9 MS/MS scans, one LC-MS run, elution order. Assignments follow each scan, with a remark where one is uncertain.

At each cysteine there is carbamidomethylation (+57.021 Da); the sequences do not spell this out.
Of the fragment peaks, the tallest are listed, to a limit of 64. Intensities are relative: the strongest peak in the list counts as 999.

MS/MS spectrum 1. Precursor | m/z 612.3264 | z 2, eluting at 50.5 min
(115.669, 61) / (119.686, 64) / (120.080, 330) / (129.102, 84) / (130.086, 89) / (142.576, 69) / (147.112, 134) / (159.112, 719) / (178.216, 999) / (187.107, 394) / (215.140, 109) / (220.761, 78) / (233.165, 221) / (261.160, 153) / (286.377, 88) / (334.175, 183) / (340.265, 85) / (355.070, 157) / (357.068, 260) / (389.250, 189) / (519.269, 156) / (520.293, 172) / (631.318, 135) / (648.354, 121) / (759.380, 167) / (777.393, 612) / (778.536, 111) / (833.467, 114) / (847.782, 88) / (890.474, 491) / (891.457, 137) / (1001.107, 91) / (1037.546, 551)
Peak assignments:
- Imm-F, 120.08
- y1-H2O, 129.10
- y1-NH3, 130.09
- y1, 147.11
- a2, 159.11
- b2, 187.11
- internal FL-CO, 233.17
- internal FL, 261.16
- b3, 334.18
- y2, 389.25
- y7(2+), 519.27
- y3, 520.29
- y4-NH3, 631.32
- y4, 648.35
- y5-H2O, 759.38
- y5, 777.39
- y6, 890.47
- y7, 1037.55
Possible peptides: {"SVFLEQMK[GG]K": "near certain, 99%"}
Protein: eIF5-mimic protein 2 (BZW1, Q7L1Q6)

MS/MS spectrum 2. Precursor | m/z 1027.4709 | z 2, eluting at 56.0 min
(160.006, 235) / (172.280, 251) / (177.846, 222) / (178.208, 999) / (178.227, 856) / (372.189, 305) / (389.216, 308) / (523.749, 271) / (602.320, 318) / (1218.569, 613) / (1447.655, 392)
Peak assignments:
- y3-NH3, 372.19
- y3, 389.22
- y5, 602.32
- y10, 1218.57
Possible peptides: {"MSM[Oxidation]K[GG]EVDEQMLNVQNK": "long shot, 35%", "M[Oxidation]SMK[GG]EVDEQMLNVQNK": "long shot, 25%"}
Localization is not certain.

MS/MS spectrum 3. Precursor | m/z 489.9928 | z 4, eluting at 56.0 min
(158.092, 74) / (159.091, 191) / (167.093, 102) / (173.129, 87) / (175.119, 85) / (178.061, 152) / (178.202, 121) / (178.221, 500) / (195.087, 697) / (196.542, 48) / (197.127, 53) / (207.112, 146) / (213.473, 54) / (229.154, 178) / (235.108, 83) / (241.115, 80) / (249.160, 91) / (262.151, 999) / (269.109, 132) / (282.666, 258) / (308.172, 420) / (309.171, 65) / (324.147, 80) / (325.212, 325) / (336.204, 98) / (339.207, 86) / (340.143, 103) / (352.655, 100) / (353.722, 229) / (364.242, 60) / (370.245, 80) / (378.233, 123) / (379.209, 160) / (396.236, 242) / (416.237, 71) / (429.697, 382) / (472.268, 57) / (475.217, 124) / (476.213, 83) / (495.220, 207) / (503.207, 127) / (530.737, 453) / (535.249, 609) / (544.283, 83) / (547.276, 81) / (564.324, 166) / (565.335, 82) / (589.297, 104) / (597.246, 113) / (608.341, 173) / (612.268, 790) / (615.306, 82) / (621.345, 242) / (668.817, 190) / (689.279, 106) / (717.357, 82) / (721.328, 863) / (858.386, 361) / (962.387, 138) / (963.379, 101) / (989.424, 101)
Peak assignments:
- y1-NH3, 158.09
- Imm-W, 159.09
- a2, 167.09
- y1, 175.12
- b2, 195.09
- internal YA-CO, 207.11
- internal YA, 235.11
- y2, 262.15
- internal MH, 269.11
- b3, 308.17
- internal HW, 324.15
- internal AMH, 340.14
- y6-NH3(2+), 352.66
- b4, 379.21
- y7(2+), 429.70
- y8(2+), 495.22
- internal YAMH, 503.21
- y9(2+), 530.74
- y5, 535.25
- internal HLAK[GG], 564.32
- y10(2+), 612.27
- b5, 621.35
- y6, 721.33
- y7, 858.39
- y8, 989.42
Possible peptides: {"GHLAK[GG]IYAMHWGTDSR": "near certain, 99%"}

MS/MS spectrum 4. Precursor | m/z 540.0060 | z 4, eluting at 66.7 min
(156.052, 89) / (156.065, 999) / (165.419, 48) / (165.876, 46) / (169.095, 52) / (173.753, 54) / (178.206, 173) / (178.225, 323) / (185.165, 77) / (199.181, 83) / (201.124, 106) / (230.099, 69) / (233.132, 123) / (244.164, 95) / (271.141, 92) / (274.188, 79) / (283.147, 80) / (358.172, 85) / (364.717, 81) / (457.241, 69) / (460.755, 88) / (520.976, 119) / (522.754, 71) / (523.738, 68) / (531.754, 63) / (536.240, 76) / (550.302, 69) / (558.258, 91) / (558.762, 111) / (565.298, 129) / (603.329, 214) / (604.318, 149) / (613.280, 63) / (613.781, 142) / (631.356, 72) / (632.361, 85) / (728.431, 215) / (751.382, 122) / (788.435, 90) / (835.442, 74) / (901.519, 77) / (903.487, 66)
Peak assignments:
- b2, 358.17
- b3, 457.24
- y9(2+), 558.26
- y9(2+) 13C, 558.76
- b4, 604.32
- y10-H2O(2+), 613.28
- y10-NH3(2+), 613.78
- b5, 751.38
Possible peptides: {"K[GG]DVFFYQADDEHYIPR": "very likely, 90%"}

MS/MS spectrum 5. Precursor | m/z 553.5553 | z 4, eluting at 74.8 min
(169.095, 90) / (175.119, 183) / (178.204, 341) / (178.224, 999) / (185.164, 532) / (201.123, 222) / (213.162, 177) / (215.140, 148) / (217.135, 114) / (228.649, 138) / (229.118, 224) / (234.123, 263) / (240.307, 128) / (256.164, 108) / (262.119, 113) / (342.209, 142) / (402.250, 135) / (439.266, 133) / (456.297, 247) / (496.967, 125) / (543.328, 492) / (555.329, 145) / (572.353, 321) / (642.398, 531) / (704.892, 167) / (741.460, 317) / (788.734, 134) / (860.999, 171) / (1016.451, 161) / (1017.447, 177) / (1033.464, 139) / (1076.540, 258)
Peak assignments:
- y1, 175.12
- a2, 185.16
- b2, 213.16
- y4(2+), 228.65
- b3, 342.21
- y4-NH3, 439.27
- y4, 456.30
- y5, 543.33
- y6, 642.40
- y7, 741.46
Possible peptides: {"LVELLMHNDYK[GG]VVSPALR": "very likely, 90%"}

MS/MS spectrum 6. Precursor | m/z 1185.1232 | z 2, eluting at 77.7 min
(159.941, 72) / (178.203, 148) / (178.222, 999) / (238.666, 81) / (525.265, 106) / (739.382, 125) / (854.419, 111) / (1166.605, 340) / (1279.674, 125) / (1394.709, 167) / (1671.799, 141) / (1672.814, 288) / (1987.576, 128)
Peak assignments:
- y4, 525.27
- y6, 739.38
- y7, 854.42
- y11, 1166.61
- y12, 1279.67
- y13, 1394.71
- y15, 1671.80
Possible peptides: {"LLQTK[GG]NYDIGAALDTIQYSK": "very likely, 90%"}
Protein: Sequestosome-1 (SQSTM1, Q13501)

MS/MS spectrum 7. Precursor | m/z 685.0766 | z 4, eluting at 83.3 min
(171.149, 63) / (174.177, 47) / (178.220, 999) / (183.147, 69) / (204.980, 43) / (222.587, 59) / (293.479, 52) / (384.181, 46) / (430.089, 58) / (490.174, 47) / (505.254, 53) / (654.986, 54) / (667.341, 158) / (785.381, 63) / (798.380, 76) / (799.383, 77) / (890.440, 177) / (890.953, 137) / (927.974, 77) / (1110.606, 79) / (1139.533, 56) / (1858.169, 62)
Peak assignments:
- b6, 667.34
- y12(2+), 785.38
- b7, 798.38
- b7 13C, 799.38
- y14(2+), 890.44
Possible peptides: {"SLHSELMCPICLDMLK[GG]NTMTTK": "toss-up, 55%", "SLHSELMCPICLDMLKNTMTTK[GG]": "long shot, 5%"}
Localization is not certain.

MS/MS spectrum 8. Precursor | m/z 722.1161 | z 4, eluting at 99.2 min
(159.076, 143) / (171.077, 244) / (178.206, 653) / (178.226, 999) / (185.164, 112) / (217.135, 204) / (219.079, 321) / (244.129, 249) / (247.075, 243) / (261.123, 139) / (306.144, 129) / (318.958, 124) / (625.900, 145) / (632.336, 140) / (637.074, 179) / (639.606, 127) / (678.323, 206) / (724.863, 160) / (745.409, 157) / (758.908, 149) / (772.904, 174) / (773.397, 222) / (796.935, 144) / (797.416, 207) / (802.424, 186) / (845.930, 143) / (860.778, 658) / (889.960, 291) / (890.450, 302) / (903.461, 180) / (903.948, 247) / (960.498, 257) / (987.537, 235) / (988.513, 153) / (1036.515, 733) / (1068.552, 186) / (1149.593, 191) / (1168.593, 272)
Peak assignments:
- b2, 159.08
- b3, 306.14
- y6, 678.32
- y7-H2O, 773.40
- y15(2+), 796.94
- y23(3+), 860.78
- y17(2+), 889.96
- y10, 1036.52
- y11, 1149.59
- y21(2+), 1168.59
Possible peptides: {"SAFPFSDK[GG]LGELSDKIGSTIDDTISK": "likely, 80%", "SAFPFSDKLGELSDK[GG]IGSTIDDTISK": "long shot, 10%"}
Localization is not certain.
Protein: Clathrin interactor 1 (CLINT1, Q14677)

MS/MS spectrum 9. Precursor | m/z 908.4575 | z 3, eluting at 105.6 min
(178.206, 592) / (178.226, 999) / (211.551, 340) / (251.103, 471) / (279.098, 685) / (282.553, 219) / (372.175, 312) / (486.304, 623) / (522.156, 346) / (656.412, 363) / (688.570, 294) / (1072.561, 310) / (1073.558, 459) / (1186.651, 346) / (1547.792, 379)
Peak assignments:
- a2, 251.10
- b2, 279.10
- internal LEE, 372.18
- y3, 486.30
- y5, 656.41
- y9, 1072.56
- y13, 1547.79
Possible peptides: {"DYLEELWVQAQYITDAEGLPK[GG]K": "toss-up, 40%", "DYLEELWVQAQYITDAEGLPKK[GG]": "long shot, 20%"}
Localization is not certain.

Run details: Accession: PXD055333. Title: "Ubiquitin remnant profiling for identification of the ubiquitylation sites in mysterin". The sample under study is from Homo sapiens. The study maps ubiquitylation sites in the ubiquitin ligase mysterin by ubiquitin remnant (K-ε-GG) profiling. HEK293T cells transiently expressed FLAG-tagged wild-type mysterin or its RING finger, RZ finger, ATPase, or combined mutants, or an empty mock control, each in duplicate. Sample conditions: strain: HEK293T; material: cells; genotype: mysterin wild type overexpression; extract: K-ε-GG ubiquitin remnant peptide enrichment. Proteolysis was carried out with trypsin. The mass spectrometer used was Orbitrap Fusion Lumos, with HCD as the fragmentation method.